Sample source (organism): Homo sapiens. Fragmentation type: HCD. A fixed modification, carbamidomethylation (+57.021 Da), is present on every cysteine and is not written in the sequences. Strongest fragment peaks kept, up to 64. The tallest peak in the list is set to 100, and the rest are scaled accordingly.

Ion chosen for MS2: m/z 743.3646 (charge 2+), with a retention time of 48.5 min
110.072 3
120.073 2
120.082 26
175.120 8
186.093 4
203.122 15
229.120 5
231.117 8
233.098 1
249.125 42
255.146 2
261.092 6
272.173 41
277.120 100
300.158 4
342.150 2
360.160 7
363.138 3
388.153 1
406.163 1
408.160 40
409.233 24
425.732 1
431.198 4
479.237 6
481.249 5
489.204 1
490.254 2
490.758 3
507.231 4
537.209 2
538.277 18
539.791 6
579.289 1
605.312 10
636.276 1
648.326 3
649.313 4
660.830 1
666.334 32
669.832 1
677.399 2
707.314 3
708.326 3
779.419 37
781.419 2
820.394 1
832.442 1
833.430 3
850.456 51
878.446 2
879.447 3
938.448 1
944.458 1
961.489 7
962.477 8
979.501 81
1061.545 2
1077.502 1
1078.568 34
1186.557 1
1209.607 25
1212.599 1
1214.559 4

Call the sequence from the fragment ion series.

The precursor at m/z 743.3646, charge 2+, has a neutral mass of 1484.715 Da.

We read the y series from the C-terminus, starting from water plus a proton (19.018):
y1 175.120: +156.102 = R
y2 272.173: +97.053 = P
y3 409.233: +137.060 = H
y4 538.277: +129.044 = E
y5 666.334: +128.057 = Q
y6 779.419: +113.085 = L/I
y7 850.456: +71.037 = A
y8 979.501: +129.045 = E
y9 1078.568: +99.067 = V
y10 1209.607: +131.039 = M
Intact peptide (MH+) less the final y ion: 276.11 = a gap that may be E + F (this step gives no order)

Stepping through the b ions from the N-terminus, beginning from a proton (1.007):
b2 277.120: +276.113 = a gap that may be E + F (this step gives no order)
b3 408.160: +131.040 = M
b4 507.231: +99.071 = V
b5 636.276: +129.045 = E
b6 707.314: +71.038 = A
b7 820.394: +113.080 = L/I
b9 1077.502: +257.108 = a gap that may be A + W, or E + Q (this step gives no order)
b10 1214.559: +137.057 = H
Delta mass, final b ion to full peptide (MH+ minus water): 253.15 = a gap that may be P + R (this step gives no order)

Together the steps give [276.113]MVEALQEHPR, with each open stretch written as its mass. Mass does not tell L from I, so L stands for either.

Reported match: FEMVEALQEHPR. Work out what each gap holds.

276.113 = FE (calculated 276.111)
The peptide's calculated mass is 1484.708 Da.

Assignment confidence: 0.99
Peak identities: 175.120 [y(1)], 272.173 [y(2)], 409.233 [y(3)], 538.277 [y(4)], 666.334 [y(5)], 779.419 [y(6)], 850.456 [y(7)], 425.732 [y(7)++], 979.501 [y(8)], 490.254 [y(8)++], 1078.568 [y(9)], 539.791 [y(9)++], 1209.607 [y(10)], 605.312 [y(10)++], 669.832 [y(11)++], 277.120 [b(2)], 408.160 [b(3)], 507.231 [b(4)], 636.276 [b(5)], 707.314 [b(6)], 820.394 [b(7)], 1077.502 [b(9)], 1214.559 [b(10)], 255.146 [y(2)-NH3], 648.326 [y(5)-H2O], 649.313 [y(5)-NH3], 832.442 [y(7)-H2O], 833.430 [y(7)-NH3], 961.489 [y(8)-H2O], 962.477 [y(8)-NH3], 481.249 [y(8)-H2O++], 1061.545 [y(9)-NH3], 660.830 [y(11)-H2O++], 249.125 [a(2)], 479.237 [a(4)], 1186.557 [a(10)], 203.122 [int(MV-CO)], 229.120 [int(VE)], 231.117 [int(MV)], 233.098 [int(EM-CO)], 261.092 [int(EM)], 300.158 [int(VEA)], 342.150 [int(EMV-H2O)], 360.160 [int(EMV)], 431.198 [int(MVEA)], 489.204 [int(EMVE)], 110.072 [Imm-H], 120.082 [Imm-F]